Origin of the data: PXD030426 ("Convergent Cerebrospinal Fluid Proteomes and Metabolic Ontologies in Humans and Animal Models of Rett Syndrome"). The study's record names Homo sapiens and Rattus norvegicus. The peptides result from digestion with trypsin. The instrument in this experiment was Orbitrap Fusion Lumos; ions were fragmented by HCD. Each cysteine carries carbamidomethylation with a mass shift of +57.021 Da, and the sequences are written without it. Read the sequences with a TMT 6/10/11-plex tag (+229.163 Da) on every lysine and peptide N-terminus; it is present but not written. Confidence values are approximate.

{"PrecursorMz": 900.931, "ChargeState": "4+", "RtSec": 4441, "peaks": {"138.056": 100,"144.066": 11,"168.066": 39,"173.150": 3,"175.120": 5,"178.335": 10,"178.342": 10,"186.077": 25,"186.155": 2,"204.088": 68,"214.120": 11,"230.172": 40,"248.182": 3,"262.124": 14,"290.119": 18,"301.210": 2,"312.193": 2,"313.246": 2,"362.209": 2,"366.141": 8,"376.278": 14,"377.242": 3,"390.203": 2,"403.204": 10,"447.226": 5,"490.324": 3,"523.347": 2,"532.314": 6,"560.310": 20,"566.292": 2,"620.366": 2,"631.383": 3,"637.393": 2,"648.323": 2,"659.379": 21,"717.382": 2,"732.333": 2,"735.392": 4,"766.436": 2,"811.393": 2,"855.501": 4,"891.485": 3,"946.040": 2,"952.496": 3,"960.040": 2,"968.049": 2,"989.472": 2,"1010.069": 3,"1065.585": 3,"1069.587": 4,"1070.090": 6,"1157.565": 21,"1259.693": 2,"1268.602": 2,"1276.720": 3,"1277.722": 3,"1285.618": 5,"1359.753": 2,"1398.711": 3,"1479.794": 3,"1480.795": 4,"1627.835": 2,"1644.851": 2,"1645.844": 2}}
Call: CGLVPVLAENYN[Glycan:HexNAc5Hex4]K at M+2
Conf.: 90%
Not ruled out: -
PTMs: an N-glycan of composition HexNAc5Hex4 on N12; Monoisotopic mass: 3597.6783 Da; Matched intensity: 68%; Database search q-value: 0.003; Source protein: Serotransferrin (TF, P02787); Species: Homo sapiens; Residues whose order the peaks leave open: P5-V6, L7-Y11
Peaks accounted for:
HexNAc fragment: 138.056
HexNAc: 204.088
tag ion: 230.172
HexNAc-2H2O: 168.066
HexNAc-H2O: 186.077
b4: 659.379
b3: 560.310
y1: 376.278
HexNAc fragment: 144.066
HexHexNAc: 366.141
a3: 532.314
Y1^2+ isotope: 1070.090
b2: 447.226
Y1^2+: 1069.587
b6: 855.501
a4: 631.383
y2: 490.324
y9 isotope: 1277.722
y9: 1276.720
y9-NH3: 1259.693
b1: 390.203
Y0^2+: 968.049
a1: 362.209